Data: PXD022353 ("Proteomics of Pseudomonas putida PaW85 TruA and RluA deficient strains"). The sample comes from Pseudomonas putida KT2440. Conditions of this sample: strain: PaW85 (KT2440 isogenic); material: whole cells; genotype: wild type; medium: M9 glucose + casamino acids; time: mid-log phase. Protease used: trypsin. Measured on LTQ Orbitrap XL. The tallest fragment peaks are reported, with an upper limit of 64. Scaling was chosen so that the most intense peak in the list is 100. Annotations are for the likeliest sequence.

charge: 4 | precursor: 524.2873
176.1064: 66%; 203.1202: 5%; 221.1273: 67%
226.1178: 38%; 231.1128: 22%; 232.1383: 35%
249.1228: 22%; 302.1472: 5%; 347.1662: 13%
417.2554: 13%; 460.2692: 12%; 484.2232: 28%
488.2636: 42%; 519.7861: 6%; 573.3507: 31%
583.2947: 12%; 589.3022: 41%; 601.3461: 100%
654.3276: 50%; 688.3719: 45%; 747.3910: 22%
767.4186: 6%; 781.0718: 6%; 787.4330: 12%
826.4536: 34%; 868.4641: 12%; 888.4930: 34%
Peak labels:
* 232.14 = y2
* 347.17 = y3
* 484.22 = y4
* 583.29 = y5
* 654.33 = y6
* 767.42 = y7
* 868.46 = y8
* 519.79 = y10^2+
* 747.39 = y14^2+
* 488.26 = b4
* 601.35 = b5
* 826.45 = b7
* 460.27 = a4
* 573.35 = a5
* 203.12 = internal-MV-CO
* 226.12 = internal-PQ
* 231.11 = internal-MV
Peptide: RSMILPQMVGLTIAVHN[+0.9840]GR, high
Modifications: deamidation on N17; Elemental formula: C90H156N28O25S2; Bonds covered: 11 of 18; From protein: Small ribosomal subunit protein uS19 (rpsS, Q88QN1); Organism: Pseudomonas putida; Precursor neutral mass: 2093.120 Da; Order taken from the database: R1-I4, P6-Q7, M8-V9, G10-L11, G18-R19